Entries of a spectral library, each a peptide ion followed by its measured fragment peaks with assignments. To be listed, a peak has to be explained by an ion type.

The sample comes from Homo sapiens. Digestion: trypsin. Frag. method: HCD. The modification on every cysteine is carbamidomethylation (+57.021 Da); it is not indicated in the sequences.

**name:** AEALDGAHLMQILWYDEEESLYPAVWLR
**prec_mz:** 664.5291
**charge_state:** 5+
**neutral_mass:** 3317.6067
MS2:
'136.076','54' (imm(Y)) / '141.103','3' (internal PA-CO) / '159.092','26' (imm(W)) / '169.098','5' (internal PA) / '173.093','10' (a2) /
'175.119','4' (y1) / '199.072','1' (internal ES-H2O) / '201.088','13' (b2) / '217.082','1' (internal ES) / '241.083','3' (internal EE-H2O) /
'245.078','5' (internal DE) / '259.093','5' (internal EE) / '268.166','2' (internal PAV) / '272.125','7' (b3) / '279.098','4' (internal YD) /
'288.204','3' (y2) / '300.170','2' (internal LW) / '370.128','1' (internal EEE-H2O) / '371.225','33' (y6(2+)) / '374.120','4' (internal DEE) /
'385.210','2' (b4) / '388.136','1' (internal EEE) / '408.140','2' (internal YDE) / '452.756','6' (y7(2+)) / '465.178','3' (internal WYD) /
'474.283','12' (y3) / '503.163','2' (internal DEEE) / '537.183','3' (internal YDEE) / '569.275','18' (b11(2+)) / '573.352','17' (y4) /
'578.266','1' (internal LWYD) / '594.224','2' (internal WYDE) / '625.817','10' (b12(2+)) / '644.391','14' (y5) / '682.360','3' (b13(2+)) /
'724.413','2' (y6-NH3) / '741.443','100' (y6) / '765.353','1' (b8) / '775.398','5' (b14(2+)) / '775.895','5' (b14(2+)+i) /
'856.931','1' (b15(2+)) / '878.443','3' (b9) / '904.508','19' (y7) / '1009.475','6' (b10) / '1017.593','4' (y8) /
'1104.631','5' (y9) / '1137.539','16' (b11) / '1250.627','11' (b12) / '1345.694','1' (b13-H2O) / '1362.705','1' (y11) /
'1363.709','14' (b13) / '1549.784','2' (b14) / '1550.791','3' (b14+i)
//
Confidence in the match: 0.99